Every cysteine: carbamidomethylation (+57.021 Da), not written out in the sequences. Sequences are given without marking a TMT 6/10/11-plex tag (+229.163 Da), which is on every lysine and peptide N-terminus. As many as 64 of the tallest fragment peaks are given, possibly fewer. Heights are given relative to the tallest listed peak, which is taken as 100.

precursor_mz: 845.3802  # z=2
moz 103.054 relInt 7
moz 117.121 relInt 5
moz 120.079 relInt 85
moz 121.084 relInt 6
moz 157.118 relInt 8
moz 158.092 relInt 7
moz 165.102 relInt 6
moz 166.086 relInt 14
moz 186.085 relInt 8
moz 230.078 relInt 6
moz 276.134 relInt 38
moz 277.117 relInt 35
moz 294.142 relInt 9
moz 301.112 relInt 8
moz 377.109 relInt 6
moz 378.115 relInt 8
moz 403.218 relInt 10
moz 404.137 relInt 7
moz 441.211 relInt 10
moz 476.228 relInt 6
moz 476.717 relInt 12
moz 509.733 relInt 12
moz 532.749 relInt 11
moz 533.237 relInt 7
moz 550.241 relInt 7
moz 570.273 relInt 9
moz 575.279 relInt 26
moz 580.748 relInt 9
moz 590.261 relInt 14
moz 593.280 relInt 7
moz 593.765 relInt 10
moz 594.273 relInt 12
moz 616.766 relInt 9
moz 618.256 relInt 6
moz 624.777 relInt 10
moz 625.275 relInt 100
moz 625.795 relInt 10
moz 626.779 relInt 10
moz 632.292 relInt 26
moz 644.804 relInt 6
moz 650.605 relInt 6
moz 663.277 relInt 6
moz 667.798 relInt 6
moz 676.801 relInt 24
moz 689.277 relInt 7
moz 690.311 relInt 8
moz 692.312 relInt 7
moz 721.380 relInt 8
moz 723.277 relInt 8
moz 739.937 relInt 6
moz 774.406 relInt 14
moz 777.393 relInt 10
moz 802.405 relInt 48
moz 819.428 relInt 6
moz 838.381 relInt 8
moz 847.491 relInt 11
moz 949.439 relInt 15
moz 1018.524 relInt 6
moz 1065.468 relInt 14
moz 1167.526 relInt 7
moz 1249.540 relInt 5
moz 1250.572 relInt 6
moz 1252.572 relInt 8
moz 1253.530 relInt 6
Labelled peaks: 166.086 = y1 +F, 294.142 = y2 +Q, 441.211 = y3 +F, 575.279 = b3 +GCQ, 632.292 = b4 +G, 802.405 = b6 +GL, 949.439 = b7 +M[Oxidation], 1249.540 = b10 +DNA, 276.134 = y2-H2O, 277.117 = y2-NH3, 774.406 = a6, 301.112 = internal DNA, 377.109 = internal M[Oxidation]DN, 120.079 = imm(F), 121.084 = imm(F) iso1
Call: GCQGGLM[Oxidation]DNAFQF 99%
Mass error: -1.8 ppm; Share of listed intensity explained: 41%; Observed mass: 1688.746 Da; Specificity: one end was not made by the enzyme; Stretches of unproven order: G1-Q3, G5-L6, D8-A10

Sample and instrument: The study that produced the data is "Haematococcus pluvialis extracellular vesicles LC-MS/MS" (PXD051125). The sample: organism: Haematococcus pluvialis; material: extracellular vesicles from culture medium; treatment: high light (350 µmol/m2/s) and sodium acetate (45 mM) stress; extract: exosome protein extraction kit, tryptic peptides; method: TMT labelling, HPLC fractionation, LC-MS/MS. Enzymatic digestion was performed using trypsin.